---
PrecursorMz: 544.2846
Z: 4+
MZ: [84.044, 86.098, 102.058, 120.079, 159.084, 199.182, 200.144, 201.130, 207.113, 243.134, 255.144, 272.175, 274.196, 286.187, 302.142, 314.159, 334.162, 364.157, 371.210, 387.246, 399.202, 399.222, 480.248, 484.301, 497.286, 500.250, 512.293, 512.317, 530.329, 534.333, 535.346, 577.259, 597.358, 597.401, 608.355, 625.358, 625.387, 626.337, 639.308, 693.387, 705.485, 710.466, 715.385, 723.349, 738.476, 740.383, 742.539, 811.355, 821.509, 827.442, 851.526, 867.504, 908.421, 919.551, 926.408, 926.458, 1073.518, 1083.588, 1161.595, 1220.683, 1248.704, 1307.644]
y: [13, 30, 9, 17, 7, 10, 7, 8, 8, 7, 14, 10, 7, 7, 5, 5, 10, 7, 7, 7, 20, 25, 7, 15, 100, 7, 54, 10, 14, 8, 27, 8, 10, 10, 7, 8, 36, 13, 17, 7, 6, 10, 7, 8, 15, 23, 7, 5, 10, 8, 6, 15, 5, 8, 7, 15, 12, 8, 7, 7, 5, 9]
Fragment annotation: 272.175 y2 +PR | 497.286 y4 +PQ | 626.337 y5 +E | 740.383 y6 +N | 926.458 y7 +W | 1073.518 y8 +F | 1307.644 y10 +FS | 399.222 b3 +RNQ | 512.293 b4 +L | 625.387 b5 +L | 738.476 b6 +L | 867.504 b7 +E | 1248.704 b10 +FSF | 255.144 y2-NH3 | 480.248 y4-NH3 | 723.349 y6-NH3 | 908.421 y7-H2O | 608.355 b5-NH3 | 1083.588 b9-H2O | 371.210 a3 | 484.301 a4 | 243.134 int. LE | 364.157 int. EFS | 86.098 immonium L/I | 120.079 immonium F
Sequence: RNQLLLEFSFWNEPQPR
Confidence: high, 99%
Error: +1.1 ppm; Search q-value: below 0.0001; Protein: Protein NipSnap homolog 1 (NIPSNAP1, Q9BPW8); Taxon: Homo sapiens; Neutral mass: 2173.109 Da

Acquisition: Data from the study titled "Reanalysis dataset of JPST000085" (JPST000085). The sample under study is from Homo sapiens. Sample conditions: strain: 585A1 induced pluripotent stem cell line; material: cells. The sample was digested using trypsin. Note that the instrument was TripleTOF 5600.